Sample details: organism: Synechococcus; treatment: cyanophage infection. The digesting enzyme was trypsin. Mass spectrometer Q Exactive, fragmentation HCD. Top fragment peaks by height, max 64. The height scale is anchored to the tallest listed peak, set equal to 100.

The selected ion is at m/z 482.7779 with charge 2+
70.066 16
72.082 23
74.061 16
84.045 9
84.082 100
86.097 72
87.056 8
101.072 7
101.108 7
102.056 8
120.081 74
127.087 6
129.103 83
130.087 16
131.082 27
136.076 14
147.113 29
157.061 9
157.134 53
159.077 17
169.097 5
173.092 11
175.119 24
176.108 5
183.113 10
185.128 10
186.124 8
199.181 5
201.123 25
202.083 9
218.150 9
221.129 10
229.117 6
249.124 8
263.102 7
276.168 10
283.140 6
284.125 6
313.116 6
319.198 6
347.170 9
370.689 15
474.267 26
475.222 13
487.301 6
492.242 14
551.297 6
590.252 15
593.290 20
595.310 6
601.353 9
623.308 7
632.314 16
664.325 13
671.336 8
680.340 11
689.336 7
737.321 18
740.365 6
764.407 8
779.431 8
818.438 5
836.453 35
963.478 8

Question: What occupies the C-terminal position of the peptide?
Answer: K (lysine).

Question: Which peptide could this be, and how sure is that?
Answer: KGAIEFTAK
Probability correct: 99%
Other candidates: n/a

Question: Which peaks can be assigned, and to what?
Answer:
mz,ion
74.061,immonium T
84.045,immonium E-H2O
84.082,immonium K-NH3
86.097,immonium L/I
101.108,a1
102.056,immonium E
120.081,immonium F
129.103,y1-H2O
130.087,y1-NH3
147.113,y1
169.097,b2-NH3
186.124,b2
201.123,y2-NH3
218.150,y2
319.198,y3
474.267,prec-NH3^2+
595.310,y5
779.431,y7
818.438,b8
836.453,y8

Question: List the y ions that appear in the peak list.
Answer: y1, y2, y3, y5, y7 and y8.